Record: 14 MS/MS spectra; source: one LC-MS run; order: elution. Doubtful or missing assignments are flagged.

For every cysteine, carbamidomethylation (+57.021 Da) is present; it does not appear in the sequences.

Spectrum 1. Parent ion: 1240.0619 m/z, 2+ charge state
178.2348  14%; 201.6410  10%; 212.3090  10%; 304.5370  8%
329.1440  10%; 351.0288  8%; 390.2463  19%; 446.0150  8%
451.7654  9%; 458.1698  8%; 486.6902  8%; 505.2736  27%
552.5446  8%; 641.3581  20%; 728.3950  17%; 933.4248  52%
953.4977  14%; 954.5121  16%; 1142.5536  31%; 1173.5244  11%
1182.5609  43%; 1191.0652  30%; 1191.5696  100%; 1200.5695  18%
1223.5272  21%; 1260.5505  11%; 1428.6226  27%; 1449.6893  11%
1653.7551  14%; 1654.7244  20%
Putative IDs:
1) KLAAGAESPQPASGNS(ph)PSEDDRSK	0.85
2) KLAAGAESPQPAS(ph)GNSPSEDDRSK	0.05
The site of the modification is ambiguous.
Monoisotopic mass: 2478.1024 Da
Protein's organism: Mus musculus
Ions assigned, taking the likeliest candidate: internal AGAE (329.14); y3 (390.25); y4 (505.27); b7 (641.36); b8 (728.40); y8 (933.42); b10 (953.50); y11-H3PO4 (1173.52); precursor-H3PO4^2 (1191.07); y12-H3PO4 (1260.55); y14-H3PO4 (1428.62); y16-H3PO4 (1653.76)

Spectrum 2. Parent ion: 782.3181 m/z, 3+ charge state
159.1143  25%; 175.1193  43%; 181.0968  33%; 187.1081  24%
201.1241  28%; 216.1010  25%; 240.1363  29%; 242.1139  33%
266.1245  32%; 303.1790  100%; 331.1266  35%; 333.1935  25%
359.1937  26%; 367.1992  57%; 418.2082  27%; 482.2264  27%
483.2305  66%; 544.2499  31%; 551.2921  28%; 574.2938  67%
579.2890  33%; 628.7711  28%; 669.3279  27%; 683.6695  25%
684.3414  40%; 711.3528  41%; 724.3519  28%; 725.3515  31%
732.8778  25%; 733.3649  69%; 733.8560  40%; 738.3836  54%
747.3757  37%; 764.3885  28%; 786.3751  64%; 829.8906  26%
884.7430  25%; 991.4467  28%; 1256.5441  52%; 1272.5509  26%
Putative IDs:
1) SSSSVSPSSNAPGSCS(ph)PDGVDQR	0.80
2) SSSSVSPSSNAPGS(ph)CSPDGVDQR	0.10
The site of the modification is ambiguous.
Protein's organism: Mus musculus
Ions assigned, taking the likeliest candidate: y1 (175.12); internal PGS (242.11); y2 (303.18); b4-H2O (331.13); y3 (418.21); y5 (574.29); y12-H3PO4^2 (628.77); y7 (786.38); b11 (991.45); y12-H3PO4 (1256.54)

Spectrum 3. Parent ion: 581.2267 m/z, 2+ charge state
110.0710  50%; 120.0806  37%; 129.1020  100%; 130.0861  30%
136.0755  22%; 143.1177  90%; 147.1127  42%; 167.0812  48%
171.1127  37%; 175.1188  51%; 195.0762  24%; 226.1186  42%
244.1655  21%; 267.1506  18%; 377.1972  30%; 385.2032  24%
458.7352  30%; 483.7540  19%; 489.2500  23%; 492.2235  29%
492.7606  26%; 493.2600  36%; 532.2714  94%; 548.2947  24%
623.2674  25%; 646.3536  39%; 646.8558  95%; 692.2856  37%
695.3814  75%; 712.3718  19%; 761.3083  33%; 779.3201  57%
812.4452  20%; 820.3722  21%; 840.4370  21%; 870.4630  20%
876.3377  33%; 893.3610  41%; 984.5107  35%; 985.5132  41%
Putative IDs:
1) GLNSS(ph)MDMAR	0.95
Monoisotopic mass: 1160.4355 Da
Protein's organism: Mus musculus
Ions assigned: a2 (143.12); b2 (171.11); y1 (175.12); y3 (377.20); y4 (492.22); y5 (623.27); y6-H3PO4 (692.29); y7-H3PO4 (779.32); y8-H3PO4 (893.36)

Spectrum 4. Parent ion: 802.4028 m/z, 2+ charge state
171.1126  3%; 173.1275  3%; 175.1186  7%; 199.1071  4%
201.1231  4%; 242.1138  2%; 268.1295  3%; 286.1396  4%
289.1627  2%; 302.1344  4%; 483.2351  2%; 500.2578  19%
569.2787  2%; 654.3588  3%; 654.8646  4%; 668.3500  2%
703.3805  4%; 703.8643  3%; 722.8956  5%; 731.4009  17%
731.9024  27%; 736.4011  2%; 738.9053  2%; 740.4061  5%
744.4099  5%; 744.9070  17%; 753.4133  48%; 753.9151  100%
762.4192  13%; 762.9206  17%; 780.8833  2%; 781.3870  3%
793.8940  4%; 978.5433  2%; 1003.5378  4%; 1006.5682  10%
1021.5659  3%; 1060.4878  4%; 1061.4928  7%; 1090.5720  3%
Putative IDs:
1) TPSISPVRVS(ph)PNNR	0.95
Monoisotopic mass: 1602.7879 Da
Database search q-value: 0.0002
Protein's organism: Mus musculus
Ions assigned: a2 (171.11); y1 (175.12); b2 (199.11); b3-H2O (268.13); b3 (286.14); y2 (289.16); y4-NH3 (483.24); y4 (500.26); y5-H3PO4 (569.28); y12-H3PO4^2 (654.36); y12-H3PO4^2 M+1 (654.86); y6-H3PO4 (668.35); precursor-H3PO4^2 (753.41); precursor-NH3^2 (793.89); b10-H3PO4 (1006.57)

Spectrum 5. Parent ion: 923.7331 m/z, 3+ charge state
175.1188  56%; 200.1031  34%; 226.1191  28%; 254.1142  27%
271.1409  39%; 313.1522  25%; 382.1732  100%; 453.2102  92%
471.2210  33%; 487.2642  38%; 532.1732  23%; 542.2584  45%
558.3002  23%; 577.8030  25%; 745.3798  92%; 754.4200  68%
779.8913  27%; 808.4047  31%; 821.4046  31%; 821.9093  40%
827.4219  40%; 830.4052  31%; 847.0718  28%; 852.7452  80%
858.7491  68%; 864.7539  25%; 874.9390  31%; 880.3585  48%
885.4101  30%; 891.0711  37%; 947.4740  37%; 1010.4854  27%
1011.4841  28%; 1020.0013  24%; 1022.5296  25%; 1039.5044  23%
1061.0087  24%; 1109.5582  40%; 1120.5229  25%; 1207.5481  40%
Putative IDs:
1) (pyro)-QAAQATGS(ph)PHTS(ph)PTHGGGRPMPMPVR	0.80
2) (pyro)-QAAQAT(ph)GSPHTS(ph)PTHGGGRPMPMPVR	0.05
The site of the modification is ambiguous.
Ions assigned, taking the likeliest candidate: y1 (175.12); a3 (226.12); b3 (254.11); internal AAQ (271.14); b4 (382.17); b5 (453.21); y11^2 (577.80); y14^2 (745.38); y15-H3PO4^2 (779.89); y7 (827.42); precursor-H3PO4^3 (891.07); y18-H3PO4^2 (947.47)

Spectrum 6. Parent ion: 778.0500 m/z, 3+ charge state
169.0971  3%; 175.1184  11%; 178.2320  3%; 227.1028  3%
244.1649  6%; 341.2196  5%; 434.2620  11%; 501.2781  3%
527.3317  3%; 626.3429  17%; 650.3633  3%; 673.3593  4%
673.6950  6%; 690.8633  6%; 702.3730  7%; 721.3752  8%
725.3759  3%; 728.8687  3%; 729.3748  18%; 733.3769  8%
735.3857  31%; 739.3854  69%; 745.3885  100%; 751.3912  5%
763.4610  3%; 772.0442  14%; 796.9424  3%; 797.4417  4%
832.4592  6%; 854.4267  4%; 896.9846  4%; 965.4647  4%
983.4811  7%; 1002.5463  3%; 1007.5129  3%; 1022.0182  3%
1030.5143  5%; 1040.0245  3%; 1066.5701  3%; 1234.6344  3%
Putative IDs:
1) ES(ph)SREALVEPASESPRPALAR	0.50
2) ESS(ph)REALVEPASESPRPALAR	0.40
The site of the modification is ambiguous.
Protein's organism: Mus musculus
Ions assigned, taking the likeliest candidate: internal PA (169.10); y1 (175.12); internal EP (227.10); y8^2 (434.26); y5 (527.33); y12^2 (626.34); y13^2 (690.86); precursor-H3PO4^3 (745.39); y7-NH3 (763.46); precursor-H2O^3 (772.04); y15^2 (796.94); y15^2 M+1 (797.44); y16^2 (832.46); b8-H3PO4 (854.43); y17^2 (896.98); b9-H3PO4 (983.48); b20-H3PO4^2 (1030.51); y10-NH3 (1066.57)

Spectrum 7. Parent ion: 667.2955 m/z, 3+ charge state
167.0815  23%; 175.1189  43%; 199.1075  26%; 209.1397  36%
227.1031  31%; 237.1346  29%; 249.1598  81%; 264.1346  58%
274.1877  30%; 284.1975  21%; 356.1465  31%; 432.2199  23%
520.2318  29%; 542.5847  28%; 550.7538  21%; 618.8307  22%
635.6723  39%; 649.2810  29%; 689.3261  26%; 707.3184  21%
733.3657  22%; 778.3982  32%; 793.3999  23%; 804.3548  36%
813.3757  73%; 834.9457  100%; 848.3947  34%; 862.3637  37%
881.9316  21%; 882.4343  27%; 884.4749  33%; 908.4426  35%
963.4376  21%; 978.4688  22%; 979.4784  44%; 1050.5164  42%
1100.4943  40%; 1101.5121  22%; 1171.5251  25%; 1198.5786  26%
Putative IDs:
1) YLPEEVAHSDISET(ph)SSR	0.40
2) YLPEEVAHSDISETS(ph)SR	0.15
3) YLPEEVAHSDIS(ph)ETSSR	0.10
4) YLPEEVAHSDISETSS(ph)R	0.10
The site of the modification is ambiguous.
Ions assigned, taking the likeliest candidate: y1 (175.12); a2 (249.16); internal PEE (356.15); y4-H3PO4 (432.22); y10-H3PO4^2 (550.75); y15-H3PO4^2 (813.38); y15^2 (862.36); y9-H3PO4 (963.44); y10-H3PO4 (1100.49); y11-H3PO4 (1171.53)

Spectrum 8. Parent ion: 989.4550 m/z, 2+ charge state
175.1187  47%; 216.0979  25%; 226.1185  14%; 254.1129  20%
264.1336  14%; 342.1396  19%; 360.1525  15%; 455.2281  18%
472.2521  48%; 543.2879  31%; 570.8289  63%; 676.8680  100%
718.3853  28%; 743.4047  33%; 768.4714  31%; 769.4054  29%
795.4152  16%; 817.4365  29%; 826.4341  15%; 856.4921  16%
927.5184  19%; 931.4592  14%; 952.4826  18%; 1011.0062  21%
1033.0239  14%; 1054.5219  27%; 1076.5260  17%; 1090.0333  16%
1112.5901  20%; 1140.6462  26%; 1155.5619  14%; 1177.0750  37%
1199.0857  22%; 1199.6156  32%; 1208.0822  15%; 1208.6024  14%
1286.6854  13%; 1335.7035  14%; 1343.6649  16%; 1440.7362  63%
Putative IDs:
1) SADS(ph)PPGSSGQALSLAPAER	0.70
2) S(ph)ADSPPGSSGQALSLAPAER	0.25
The site of the modification is ambiguous.
Protein's organism: Mus musculus
Ions assigned, taking the likeliest candidate: y1 (175.12); internal SSGQ (360.15); y4-NH3 (455.23); y4 (472.25); y5 (543.29); y7 (743.40); y16^2 (769.41); y8 (856.49); y9 (927.52); y11 (1112.59); y12 (1199.62); y13 (1286.69); y14 (1343.66); y15 (1440.74)

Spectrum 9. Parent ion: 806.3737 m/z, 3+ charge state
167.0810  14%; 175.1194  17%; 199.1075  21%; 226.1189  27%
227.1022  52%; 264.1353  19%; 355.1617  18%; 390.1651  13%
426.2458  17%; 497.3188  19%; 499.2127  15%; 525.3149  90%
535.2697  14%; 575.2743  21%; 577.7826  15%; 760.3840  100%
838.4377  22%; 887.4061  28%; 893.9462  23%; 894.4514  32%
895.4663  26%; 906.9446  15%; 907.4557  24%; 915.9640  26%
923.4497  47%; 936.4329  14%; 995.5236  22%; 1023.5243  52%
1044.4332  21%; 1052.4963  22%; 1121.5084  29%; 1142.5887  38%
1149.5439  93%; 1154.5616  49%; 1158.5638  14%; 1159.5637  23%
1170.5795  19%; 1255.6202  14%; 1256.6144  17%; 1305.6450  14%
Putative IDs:
1) RTVS(ph)VPSEGQFPEYPQEGTTK	0.80
2) RT(ph)VSVPSEGQFPEYPQEGTTK	0.20
The site of the modification is ambiguous.
Protein's organism: Mus musculus
Ions assigned, taking the likeliest candidate: internal PE-CO (199.11); internal PQ (226.12); internal PE (227.10); internal PQE (355.16); internal PEY (390.17); b4-H3PO4 (426.25); internal PSEGQ (499.21); b5-H3PO4 (525.31); y5 (535.27); y10^2 (575.27); y7 (760.38); b8-H3PO4 (838.44); b9-H3PO4 (895.47); y8 (923.45); b8 (936.43); b10-H3PO4 (1023.52); y9 (1052.50); b10 (1121.51); y10 (1149.54); b11-H3PO4 (1170.58)

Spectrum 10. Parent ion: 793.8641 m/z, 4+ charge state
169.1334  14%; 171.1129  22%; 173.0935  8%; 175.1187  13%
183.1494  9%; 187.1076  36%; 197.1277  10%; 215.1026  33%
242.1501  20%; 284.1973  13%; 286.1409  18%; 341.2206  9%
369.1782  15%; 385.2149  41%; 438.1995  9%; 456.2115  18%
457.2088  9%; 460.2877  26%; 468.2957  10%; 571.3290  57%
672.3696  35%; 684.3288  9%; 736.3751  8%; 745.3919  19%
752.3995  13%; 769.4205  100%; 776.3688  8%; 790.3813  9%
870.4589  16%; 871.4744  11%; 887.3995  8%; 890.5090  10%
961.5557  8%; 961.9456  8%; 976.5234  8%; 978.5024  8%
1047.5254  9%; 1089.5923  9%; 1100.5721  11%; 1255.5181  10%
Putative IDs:
1) LGLAVIHGEAQCTELDM(ox)DDGRHS(ph)PPMVK	0.70
2) LGLAVIHGEAQCT(ph)ELDM(ox)DDGRHSPPMVK	0.15
The site of the modification is ambiguous.
Protein's organism: Mus musculus
Ions assigned, taking the likeliest candidate: b2 (171.11); b3 (284.20); y7^2 (438.20); y5 (571.33); b9 (890.51); b10 (961.56)

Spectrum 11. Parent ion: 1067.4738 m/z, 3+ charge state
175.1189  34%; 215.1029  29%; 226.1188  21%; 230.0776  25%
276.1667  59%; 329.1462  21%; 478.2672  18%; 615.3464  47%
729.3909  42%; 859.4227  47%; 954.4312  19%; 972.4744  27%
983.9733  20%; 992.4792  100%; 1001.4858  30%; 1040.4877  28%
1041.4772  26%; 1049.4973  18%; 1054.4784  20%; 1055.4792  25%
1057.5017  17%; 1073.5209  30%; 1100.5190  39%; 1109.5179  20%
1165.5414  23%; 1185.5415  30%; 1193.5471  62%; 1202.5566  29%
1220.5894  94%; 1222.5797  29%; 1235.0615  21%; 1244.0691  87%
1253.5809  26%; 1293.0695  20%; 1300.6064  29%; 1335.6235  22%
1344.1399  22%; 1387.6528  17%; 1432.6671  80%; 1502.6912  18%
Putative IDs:
1) VDNSSLTGESEPQTRS(ph)PDFTNENPLETR	0.90
2) VDNSSLTGESEPQT(ph)RSPDFTNENPLETR	0.10
The site of the modification is ambiguous.
Monoisotopic mass: 3199.3943 Da
Protein's organism: Mus musculus
Ions assigned, taking the likeliest candidate: y1 (175.12); b2 (215.10); internal PQ (226.12); internal DN (230.08); y2 (276.17); b3 (329.15); y5 (615.35); y6 (729.39); y8 (972.47); y17-H3PO4^2 (992.48); y17^2 (1041.48); y9 (1073.52); y19-H3PO4^2 (1100.52); y21-H3PO4^2 (1193.55); y10 (1220.59); y22-H3PO4^2 (1244.07); y22^2 (1293.07); y23-H3PO4^2 (1300.61); y11 (1335.62); y24-H3PO4^2 (1344.14); y25-H3PO4^2 (1387.65); y12 (1432.67)

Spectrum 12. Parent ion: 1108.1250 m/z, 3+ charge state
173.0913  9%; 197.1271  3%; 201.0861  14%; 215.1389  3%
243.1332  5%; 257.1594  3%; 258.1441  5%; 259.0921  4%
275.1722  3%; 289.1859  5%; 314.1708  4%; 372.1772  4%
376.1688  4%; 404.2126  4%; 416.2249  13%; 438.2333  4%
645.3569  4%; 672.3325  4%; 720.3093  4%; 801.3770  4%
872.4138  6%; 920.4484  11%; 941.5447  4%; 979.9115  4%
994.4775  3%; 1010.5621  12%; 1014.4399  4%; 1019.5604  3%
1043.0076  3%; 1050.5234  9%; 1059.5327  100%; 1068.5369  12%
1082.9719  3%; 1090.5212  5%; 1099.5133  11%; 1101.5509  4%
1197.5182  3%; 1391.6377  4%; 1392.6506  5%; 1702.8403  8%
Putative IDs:
1) AELEEMEEVHPS(ph)DEEEEETKAESFYQK	0.75
2) AELEEMEEVHPSDEEEEET(ph)KAESFYQK	0.15
The site of the modification is ambiguous.
Protein's organism: Mus musculus
Ions assigned, taking the likeliest candidate: a2 (173.09); b2 (201.09); y2-H2O (257.16); y2-NH3 (258.14); y2 (275.17); b3 (314.17); internal ELE (372.18); y3 (438.23); y5 (672.33); y6 (801.38); y7 (872.41); y17-H3PO4^2 (1014.44); y18-H3PO4^2 (1082.97); y9 (1101.55); b10 (1197.52)
Apparently also in the isolation window: MPFPVNHGASSEDSLLQDAAK, charge 2, m/z 1107.53; its peaks: y3 (289.19); b3 (376.17); y4 (404.21); y6 (645.36)

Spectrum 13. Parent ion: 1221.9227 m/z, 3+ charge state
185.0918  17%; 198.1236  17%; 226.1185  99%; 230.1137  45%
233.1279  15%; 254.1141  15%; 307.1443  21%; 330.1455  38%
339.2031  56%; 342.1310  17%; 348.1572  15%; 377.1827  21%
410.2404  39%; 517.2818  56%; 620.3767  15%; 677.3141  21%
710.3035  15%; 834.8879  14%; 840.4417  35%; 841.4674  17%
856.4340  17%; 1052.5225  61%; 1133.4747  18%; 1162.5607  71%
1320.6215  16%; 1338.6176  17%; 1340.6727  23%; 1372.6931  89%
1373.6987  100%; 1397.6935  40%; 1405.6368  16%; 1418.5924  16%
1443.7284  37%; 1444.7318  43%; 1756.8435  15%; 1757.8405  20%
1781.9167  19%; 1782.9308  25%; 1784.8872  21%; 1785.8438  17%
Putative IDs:
1) SPSVS(ph)PDRGSTPTSPYSVPQIAPLPSSTLCPICK	0.55
2) SPS(ph)VSPDRGSTPTSPYSVPQIAPLPSSTLCPICK	0.10
3) SPSVSPDRGST(ph)PTSPYSVPQIAPLPSSTLCPICK	0.10
The site of the modification is ambiguous.
Ions assigned, taking the likeliest candidate: b2 (185.09); b3-H2O (254.11); y2 (307.14); internal SPY-H2O (330.15); internal PQI (339.20); internal SPY (348.16); internal PQIA (410.24); y4 (517.28); internal PQIAPL (620.38); y5 (677.31); b14-NH3^2 (710.30); b11-H2O (1133.47); y10 (1162.56); b14-H3PO4 (1338.62); y12 (1372.69); y12 M+1 (1373.70); b14-H2O (1418.59); y13 (1443.73); y13 M+1 (1444.73); y16 (1781.92); y16 M+1 (1782.93)

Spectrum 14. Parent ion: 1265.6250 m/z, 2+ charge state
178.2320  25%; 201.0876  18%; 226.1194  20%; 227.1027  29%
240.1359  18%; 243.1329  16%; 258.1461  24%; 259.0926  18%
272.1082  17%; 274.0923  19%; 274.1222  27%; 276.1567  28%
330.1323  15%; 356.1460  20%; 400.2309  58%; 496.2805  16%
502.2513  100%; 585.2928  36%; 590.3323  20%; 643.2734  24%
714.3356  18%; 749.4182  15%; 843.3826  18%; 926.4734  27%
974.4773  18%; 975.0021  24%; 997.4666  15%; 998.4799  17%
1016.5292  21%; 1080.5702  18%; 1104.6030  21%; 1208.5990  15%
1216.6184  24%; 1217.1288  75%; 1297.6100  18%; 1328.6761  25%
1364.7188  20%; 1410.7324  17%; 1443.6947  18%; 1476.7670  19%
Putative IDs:
1) ICKPLHELIMQLLEET(ph)PEEK	0.90
Monoisotopic mass: 2529.2260 Da
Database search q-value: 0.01
Protein's organism: Mus musculus
Ions assigned: y2-H2O (258.15); b2 (274.12); y2 (276.16); internal PEE (356.15); y4 (502.25); y5-H3PO4 (585.29); internal PLHEL (590.33); y6-H3PO4 (714.34); b6 (749.42); y7-H3PO4 (843.38); b9 (1104.60); precursor-H3PO4^2 (1216.62)

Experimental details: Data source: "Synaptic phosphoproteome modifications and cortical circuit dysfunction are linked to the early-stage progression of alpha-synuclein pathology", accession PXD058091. Material from Mus musculus was analysed. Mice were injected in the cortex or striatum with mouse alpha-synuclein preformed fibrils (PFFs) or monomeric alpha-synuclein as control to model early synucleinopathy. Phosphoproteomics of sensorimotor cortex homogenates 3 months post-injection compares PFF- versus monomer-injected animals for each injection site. Conditions of this sample: strain: C57; material: sensorimotor cortex homogenate; treatment: monomeric alpha-synuclein (control); time: 3 months post-injection; extract: phosphopeptide enrichment (PolyMAC). The enzyme used for digestion was trypsin. Acquired on Orbitrap Fusion Lumos with HCD.